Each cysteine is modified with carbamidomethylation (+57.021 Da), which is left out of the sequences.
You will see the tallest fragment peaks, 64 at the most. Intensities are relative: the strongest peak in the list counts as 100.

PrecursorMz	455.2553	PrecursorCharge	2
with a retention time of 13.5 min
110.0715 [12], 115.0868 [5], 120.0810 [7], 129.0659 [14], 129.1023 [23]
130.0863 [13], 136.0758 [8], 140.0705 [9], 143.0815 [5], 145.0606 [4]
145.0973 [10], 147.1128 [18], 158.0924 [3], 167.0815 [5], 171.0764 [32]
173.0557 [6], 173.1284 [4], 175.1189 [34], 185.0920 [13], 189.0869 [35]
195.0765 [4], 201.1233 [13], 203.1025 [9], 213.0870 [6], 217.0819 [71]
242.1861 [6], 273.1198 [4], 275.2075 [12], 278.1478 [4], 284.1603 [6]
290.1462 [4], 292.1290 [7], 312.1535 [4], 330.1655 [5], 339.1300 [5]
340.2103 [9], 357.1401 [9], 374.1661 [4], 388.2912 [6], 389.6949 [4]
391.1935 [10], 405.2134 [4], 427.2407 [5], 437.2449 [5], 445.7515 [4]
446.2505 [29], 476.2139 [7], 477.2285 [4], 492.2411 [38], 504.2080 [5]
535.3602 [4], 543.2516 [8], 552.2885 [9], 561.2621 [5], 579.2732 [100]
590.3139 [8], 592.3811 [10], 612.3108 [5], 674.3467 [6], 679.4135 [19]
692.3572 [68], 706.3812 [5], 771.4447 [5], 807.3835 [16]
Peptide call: ETSGFIKK (99%)
Modifications: none
Molecular formula: C41H68N10O13
Precursor mass error: -0.8 ppm
Explained intensity: 22%
Bond coverage: 6 of 7
Precursor neutral mass: 908.496 Da
Peak identities: 147.1128 [y(1)] | 275.2075 [y(2)] | 388.2912 [y(3)] | 535.3602 [y(4)] | 592.3811 [y(5)] | 679.4135 [y(6)] | 340.2103 [y(6)^2] | 129.1023 [y(1)-H2O] | 130.0863 [y(1)-NH3] | 213.0870 [b(2)-H2O] | 357.1401 [b(4)-H2O] | 504.2080 [b(5)-H2O] | 203.1025 [a(2)] | 446.2505 [precursor-H2O^2] | 120.0810 [imm F]

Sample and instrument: Sample origin: Phaffia rhodozyma. Experimental condition: strain: CBS 6938; material: cells; time: 12 h culture; extract: K-ε-GG ubiquitin remnant peptide enrichment. Enzyme used for proteolysis: trypsin. Run on Q Exactive HF-X, fragmented with HCD.